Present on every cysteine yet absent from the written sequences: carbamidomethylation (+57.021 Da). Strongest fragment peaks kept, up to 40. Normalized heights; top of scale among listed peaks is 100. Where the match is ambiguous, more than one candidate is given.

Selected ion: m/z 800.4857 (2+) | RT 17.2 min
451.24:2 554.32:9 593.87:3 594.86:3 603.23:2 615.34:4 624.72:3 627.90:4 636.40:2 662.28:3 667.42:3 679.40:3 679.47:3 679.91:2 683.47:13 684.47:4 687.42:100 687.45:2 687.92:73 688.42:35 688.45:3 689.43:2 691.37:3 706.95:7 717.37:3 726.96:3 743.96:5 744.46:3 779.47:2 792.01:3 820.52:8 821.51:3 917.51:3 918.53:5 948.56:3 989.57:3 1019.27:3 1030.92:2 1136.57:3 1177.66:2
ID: LIPVQTQHPIRKGL
Estimated probability: 90%
Alternatives: none close
Molecular formula: C73H126N22O18 | Monoisotopic mass: 1598.9620 Da | Precursor mass error: -3.2 ppm | Matched intensity: 41% | Cleavages seen: 6 of 13 | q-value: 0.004 | From protein: Glucose-6-phosphate isomerase (GPI, P06744) | Neutral mass: 1598.957 Da | Residues whose order the peaks leave open: P3-V4, Q5-T6, P9-L14
What each peak is: 683.47 = y6, 820.52 = y7, 948.56 = y8, 1177.66 = y10, 687.42 = y12^2, 743.96 = y13^2, 917.51 = b8, 684.47 = y6 13C, 821.51 = y7 13C

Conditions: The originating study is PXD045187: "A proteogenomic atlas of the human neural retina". Organism of origin: Homo sapiens. Protease for the digest: chymotrypsin. These spectra were measured on timsTOF Pro 2. Expect fragment mass errors of up to 0.5 m/z.